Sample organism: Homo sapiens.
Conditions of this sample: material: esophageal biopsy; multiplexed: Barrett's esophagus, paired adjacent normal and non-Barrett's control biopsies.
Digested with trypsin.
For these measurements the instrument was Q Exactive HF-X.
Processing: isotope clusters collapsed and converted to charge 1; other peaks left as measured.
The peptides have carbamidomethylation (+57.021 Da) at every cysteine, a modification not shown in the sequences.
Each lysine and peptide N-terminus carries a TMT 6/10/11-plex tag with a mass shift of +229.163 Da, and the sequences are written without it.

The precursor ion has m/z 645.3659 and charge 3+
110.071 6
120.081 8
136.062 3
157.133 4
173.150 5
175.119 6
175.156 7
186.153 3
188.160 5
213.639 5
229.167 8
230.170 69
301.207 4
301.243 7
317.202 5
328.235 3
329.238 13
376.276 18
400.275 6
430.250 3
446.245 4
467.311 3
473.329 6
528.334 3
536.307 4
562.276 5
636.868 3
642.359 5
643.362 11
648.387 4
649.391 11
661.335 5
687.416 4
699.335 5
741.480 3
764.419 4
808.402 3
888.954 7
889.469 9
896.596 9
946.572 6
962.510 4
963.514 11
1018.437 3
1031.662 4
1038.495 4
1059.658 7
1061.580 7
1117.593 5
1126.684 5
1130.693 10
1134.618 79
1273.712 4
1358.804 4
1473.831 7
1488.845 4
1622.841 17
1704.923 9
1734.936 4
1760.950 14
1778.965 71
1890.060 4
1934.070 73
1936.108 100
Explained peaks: 376.276 (y(1)), 896.596 (y(3)), 1126.684 (y(5)), 1488.845 (y(8)), 317.202 (b(1)), 446.245 (b(2)), 661.335 (b(4)), 808.402 (b(5)), 1038.495 (b(7)), 120.081 (immonium F), 230.170 (intact tag)
Best match: SENTFTEYKK [likely, 75%] or another sequence or form [unlikely, 25%]
Neutral mass: 1933.076 Da